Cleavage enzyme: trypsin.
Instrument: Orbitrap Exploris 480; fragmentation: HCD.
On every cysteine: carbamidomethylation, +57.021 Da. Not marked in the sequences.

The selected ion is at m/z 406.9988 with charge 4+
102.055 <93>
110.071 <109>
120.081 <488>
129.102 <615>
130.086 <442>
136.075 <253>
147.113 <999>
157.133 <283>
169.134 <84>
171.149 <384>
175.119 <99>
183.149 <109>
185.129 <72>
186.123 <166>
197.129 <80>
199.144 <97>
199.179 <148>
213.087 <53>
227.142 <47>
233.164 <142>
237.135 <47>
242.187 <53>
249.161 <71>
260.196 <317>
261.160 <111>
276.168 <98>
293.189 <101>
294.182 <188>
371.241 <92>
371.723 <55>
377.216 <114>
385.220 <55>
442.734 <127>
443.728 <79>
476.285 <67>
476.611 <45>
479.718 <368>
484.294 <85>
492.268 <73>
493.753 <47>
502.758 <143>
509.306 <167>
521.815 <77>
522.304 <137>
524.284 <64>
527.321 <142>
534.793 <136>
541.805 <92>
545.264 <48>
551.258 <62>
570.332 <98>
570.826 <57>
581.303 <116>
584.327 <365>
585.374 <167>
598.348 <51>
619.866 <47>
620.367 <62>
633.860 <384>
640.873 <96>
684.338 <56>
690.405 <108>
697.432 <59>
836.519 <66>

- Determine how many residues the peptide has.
  Number of residues: 14.

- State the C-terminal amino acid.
  Lysine [K].

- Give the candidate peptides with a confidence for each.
  VVLRDDRIDLAVLK, probability 99%

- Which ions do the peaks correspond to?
  129.102 [y1-H2O]; 130.086 [y1-NH3]; 147.113 [y1]; 171.149 [a2]; 199.144 [b2]; 260.196 [y2]; 385.220 [internal-LRD]; 476.285 [y12+++]; 484.294 [b8++]; 509.306 [y13+++]; 521.815 [y9++]; 541.805 [b9++]; 598.348 [b10++]; 633.860 [b11++]
Further peaks fit a co-eluting peptide: KLGIDLGFTTR [z=3] - 175.119 [y1]; 242.187 [b2]; 276.168 [y2]; 377.216 [y3]; 524.284 [y4]; 527.321 [b5]; 581.303 [y5]